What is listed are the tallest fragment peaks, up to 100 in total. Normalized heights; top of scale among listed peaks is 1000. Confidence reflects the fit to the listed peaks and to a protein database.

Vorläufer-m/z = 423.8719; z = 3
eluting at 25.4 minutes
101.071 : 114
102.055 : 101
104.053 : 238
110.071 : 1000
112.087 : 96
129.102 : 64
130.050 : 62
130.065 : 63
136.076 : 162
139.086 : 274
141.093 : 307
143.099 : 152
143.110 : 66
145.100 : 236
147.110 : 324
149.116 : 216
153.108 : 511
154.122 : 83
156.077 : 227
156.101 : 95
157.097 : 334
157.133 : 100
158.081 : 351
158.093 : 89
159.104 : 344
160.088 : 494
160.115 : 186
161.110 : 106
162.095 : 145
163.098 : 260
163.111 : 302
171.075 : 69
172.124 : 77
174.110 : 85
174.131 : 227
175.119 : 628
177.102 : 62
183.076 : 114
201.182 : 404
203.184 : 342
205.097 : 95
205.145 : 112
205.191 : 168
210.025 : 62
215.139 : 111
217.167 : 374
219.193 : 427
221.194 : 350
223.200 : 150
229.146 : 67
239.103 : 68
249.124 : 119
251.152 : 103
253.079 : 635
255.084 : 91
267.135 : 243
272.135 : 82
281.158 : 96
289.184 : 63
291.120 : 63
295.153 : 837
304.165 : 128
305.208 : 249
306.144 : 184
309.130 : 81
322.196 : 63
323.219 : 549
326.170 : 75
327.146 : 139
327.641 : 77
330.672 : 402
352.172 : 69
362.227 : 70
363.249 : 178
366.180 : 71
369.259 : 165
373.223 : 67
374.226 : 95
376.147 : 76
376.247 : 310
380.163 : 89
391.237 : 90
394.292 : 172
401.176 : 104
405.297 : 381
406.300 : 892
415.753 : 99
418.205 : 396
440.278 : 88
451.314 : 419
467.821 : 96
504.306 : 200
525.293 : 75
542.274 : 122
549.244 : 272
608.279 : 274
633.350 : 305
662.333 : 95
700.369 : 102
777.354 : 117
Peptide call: AGNHIDIMNER (confidence 95%)
Modified residues: none
Molecular formula: C51H84N18O18S
Precursor error: +0.6 ppm
Intensity explained: 18%
Bond coverage: 7 of 10
Measured neutral mass: 1268.594 Da
Fragment annotation: 110.071 = H immonium, 175.119 = y1, 418.205 = y3, 608.279 = b6, 549.244 = y4, 104.053 = M immonium, 304.165 = y2, 777.354 = y6, 101.071 = a2, 401.176 = y3-17, 102.055 = E immonium, 112.087 = R-17 immonium, 662.333 = y5, 380.163 = b4, 158.093 = y1-17, 352.172 = a4

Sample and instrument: Organism of origin: Penaeus vannamei. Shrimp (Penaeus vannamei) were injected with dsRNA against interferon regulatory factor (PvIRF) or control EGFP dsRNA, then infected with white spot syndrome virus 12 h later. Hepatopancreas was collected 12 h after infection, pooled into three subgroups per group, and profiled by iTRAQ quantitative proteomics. Recorded for this sample: material: hepatopancreas; treatment: white spot syndrome virus infection; time: 12 h post infection. The proteins underwent trypsin digestion. Instrument: Q Exactive HF.